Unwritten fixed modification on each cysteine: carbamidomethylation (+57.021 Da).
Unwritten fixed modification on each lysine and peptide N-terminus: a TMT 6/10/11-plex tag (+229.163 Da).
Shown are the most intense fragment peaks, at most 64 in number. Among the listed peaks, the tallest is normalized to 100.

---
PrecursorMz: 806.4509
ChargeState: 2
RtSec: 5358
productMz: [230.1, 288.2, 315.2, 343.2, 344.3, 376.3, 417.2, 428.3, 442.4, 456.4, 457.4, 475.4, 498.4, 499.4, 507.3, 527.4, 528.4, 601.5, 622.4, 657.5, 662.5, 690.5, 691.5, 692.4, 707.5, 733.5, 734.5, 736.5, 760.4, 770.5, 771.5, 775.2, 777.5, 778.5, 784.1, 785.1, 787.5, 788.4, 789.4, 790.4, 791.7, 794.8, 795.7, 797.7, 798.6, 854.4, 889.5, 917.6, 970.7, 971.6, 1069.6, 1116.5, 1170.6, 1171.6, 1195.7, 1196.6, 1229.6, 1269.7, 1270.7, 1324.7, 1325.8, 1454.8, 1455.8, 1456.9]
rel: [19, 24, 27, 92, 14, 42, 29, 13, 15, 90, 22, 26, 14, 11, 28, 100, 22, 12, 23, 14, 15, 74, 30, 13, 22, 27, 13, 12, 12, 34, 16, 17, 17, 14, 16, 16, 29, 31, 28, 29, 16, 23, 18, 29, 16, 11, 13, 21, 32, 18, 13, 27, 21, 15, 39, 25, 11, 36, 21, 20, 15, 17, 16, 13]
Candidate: IVTNLFYDELR
Confidence in the match: 0.99
Other candidates: none close
Modified residues: only the fixed ones
Molecular formula: C72[13C]4H119N16[15N]O21
Calculated monoisotopic mass: 1610.8871 Da
Intensity explained: 31%
Bonds covered: 8 of 10
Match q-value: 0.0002
Organism: Synechococcus elongatus
Peak annotations: [(343.2, "b1"), (1195.7, "b8"), (1269.7, "y10"), (770.5, "b5"), (417.2, "y3"), (315.2, "a1"), (1196.6, "b8 isotope"), (288.2, "y2"), (917.6, "b6"), (1170.6, "y9"), (1270.7, "y10 isotope"), (1324.7, "b9"), (771.5, "b5 isotope"), (442.4, "b2"), (1325.8, "b9 isotope"), (1171.6, "y9 isotope"), (657.5, "b4"), (889.5, "a6"), (1069.6, "y8")]

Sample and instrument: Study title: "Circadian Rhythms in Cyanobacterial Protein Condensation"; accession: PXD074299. Sample from Synechococcus elongatus PCC 7942 = FACHB-805. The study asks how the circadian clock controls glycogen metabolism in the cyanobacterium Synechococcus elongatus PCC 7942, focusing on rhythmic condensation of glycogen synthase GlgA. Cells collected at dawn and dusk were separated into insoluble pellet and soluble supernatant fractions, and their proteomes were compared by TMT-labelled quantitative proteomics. Experimental condition: strain: PCC 7942; time: dawn; extract: soluble supernatant fraction. The sample was digested using trypsin. Fragmentation by CID; spectra measured on Orbitrap Fusion Lumos. Expect fragment mass errors of up to 0.5 m/z.